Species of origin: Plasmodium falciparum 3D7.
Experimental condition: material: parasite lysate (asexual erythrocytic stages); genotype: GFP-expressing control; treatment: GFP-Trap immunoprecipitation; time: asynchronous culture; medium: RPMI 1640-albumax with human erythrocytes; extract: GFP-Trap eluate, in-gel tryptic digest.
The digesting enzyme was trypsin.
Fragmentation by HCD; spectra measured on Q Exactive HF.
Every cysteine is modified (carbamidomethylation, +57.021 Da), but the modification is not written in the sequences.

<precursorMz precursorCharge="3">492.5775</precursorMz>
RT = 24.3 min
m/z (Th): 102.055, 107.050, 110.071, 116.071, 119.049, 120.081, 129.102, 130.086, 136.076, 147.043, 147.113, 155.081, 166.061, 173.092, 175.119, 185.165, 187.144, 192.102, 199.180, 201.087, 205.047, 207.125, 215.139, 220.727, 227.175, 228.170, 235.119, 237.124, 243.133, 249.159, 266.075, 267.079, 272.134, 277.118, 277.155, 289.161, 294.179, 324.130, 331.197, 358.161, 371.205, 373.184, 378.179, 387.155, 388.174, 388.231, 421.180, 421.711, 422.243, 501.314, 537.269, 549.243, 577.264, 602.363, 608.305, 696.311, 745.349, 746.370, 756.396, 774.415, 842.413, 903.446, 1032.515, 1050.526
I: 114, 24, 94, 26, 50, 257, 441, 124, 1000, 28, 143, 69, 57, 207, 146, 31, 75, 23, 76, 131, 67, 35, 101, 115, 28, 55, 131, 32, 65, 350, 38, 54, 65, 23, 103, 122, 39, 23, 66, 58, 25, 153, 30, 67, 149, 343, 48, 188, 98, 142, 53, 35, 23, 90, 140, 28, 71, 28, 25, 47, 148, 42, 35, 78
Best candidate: YLLEDPHADAGFK - confident, 99%
Modified residues: none | Chemical formula: C68H98N16O21 | Calculated monoisotopic mass: 1474.7092 Da | Precursor error: +1.0 ppm | Explained intensity: 61% | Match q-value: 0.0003 | Protein: Aminopeptidase N (M1AAP, O96935) | Location: 809-821 | Neutral mass: 1474.711 Da
Annotated peaks:
  147.113 y1
  294.179 y2
  422.243 y4
  537.269 y5
  608.305 y6
  745.349 y7
  373.184 y7^2+
  842.413 y8
  421.711 y8^2+
  277.155 b2
  129.102 y1-18
  130.086 y1-17
  249.159 a2
  199.180 LL-28 internal
  207.125 PH-28 internal
  215.139 LE-28 internal
  227.175 LL internal
  235.119 PH internal
  243.133 LE internal
  324.130 HAD internal
  358.161 LED internal
  421.180 DPHA internal
  549.243 PHADAG internal
  102.055 Imm-E
  110.071 Imm-H
  120.081 Imm-F
  136.076 Imm-Y